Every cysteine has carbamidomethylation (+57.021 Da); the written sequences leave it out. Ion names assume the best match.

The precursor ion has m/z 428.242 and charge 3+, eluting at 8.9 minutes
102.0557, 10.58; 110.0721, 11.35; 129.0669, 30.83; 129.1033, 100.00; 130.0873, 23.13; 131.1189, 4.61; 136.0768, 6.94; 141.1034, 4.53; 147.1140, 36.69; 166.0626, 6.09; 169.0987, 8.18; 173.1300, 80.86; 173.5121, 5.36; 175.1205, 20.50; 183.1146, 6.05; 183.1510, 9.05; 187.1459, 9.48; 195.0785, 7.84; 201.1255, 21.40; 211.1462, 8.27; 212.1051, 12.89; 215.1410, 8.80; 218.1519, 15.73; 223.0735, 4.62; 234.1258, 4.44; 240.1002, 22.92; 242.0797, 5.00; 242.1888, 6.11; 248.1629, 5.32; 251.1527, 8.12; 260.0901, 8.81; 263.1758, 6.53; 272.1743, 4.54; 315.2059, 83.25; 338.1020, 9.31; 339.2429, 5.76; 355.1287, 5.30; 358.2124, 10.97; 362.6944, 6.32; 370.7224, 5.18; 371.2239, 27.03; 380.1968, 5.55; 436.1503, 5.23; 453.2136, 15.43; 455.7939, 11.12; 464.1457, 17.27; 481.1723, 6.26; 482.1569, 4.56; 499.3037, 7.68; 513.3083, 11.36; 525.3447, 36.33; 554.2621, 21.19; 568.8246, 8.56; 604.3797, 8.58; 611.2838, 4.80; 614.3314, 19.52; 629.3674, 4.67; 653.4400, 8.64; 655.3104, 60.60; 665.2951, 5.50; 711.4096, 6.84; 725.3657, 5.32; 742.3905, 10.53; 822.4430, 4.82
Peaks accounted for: y1 +K at 147.1140; y2 +A at 218.1519; y3 +P at 315.2059; y5 +PL at 525.3447; y5^2+ at 263.1758; y6 +K at 653.4400; y9^2+ +GSL at 455.7939; y10^2+ +D at 513.3083; y1-H2O at 129.1033; y1-NH3 at 130.0873; y2-NH3 at 201.1255; y11-NH3^2+ at 568.8246; b2-H2O at 240.1002; b3-H2O at 355.1287; a1 at 102.0557; int. DGS-H2O at 242.0797; int. DGS at 260.0901; int. LKP at 339.2429
Peptide matches:
- EQDGSLKPLPAK (high, 99%)
Molecular formula: C56H95N15O19 | Theoretical neutral mass: 1281.6929 Da | Taxon: Saccharomyces cerevisiae | Neutral mass: 1281.704 Da | Order not fixed by the main ion series: E1-Q2, G4-L6, P8-L9

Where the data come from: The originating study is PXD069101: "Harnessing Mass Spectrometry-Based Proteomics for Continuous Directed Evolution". The sample comes from Saccharomyces cerevisiae. Digestion: trypsin. Fragmentation was done with HCD.